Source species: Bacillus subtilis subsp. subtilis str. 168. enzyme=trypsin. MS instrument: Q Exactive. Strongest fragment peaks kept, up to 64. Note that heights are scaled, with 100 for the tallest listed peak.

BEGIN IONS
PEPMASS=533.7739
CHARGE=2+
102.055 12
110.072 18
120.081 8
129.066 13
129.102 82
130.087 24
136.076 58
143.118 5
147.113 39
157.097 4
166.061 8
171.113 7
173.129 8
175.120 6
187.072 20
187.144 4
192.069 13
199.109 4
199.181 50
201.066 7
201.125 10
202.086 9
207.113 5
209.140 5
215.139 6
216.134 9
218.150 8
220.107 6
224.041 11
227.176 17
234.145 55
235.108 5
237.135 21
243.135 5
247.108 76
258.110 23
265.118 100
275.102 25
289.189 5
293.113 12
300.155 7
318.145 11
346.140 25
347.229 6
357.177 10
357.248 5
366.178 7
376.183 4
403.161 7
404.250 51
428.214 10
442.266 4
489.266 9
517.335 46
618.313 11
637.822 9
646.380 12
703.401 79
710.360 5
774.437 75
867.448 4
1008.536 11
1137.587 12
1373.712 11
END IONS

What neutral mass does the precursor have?
Mass (neutral) 1065.533 Da, computed as (m/z − 1.00728) × 2.

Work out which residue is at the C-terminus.
K, lysine.

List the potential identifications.
EYAGELGISK
P(correct): 99%

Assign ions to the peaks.
265.118 a2, 129.102 y1-H2O, 703.401 y7, 774.437 y8, 136.076 immonium Y, 234.145 y2, 404.250 y4, 517.335 y5, 147.113 y1, 346.140 b3-H2O, 275.102 b2-H2O, 130.087 y1-NH3, 258.110 internal AGE, 187.072 internal GE, 129.066 internal AG, 102.055 a1, 293.113 b2, 646.380 y6, 357.177 internal GELG, 201.125 internal IS, 216.134 y2-H2O, 173.129 internal IS-CO, 300.155 internal GEL, 171.113 internal LG, 403.161 b4-H2O, 347.229 y3, 215.139 internal EL-CO, 143.118 internal LG-CO, 243.135 internal EL, 207.113 internal YA-CO, 235.108 internal YA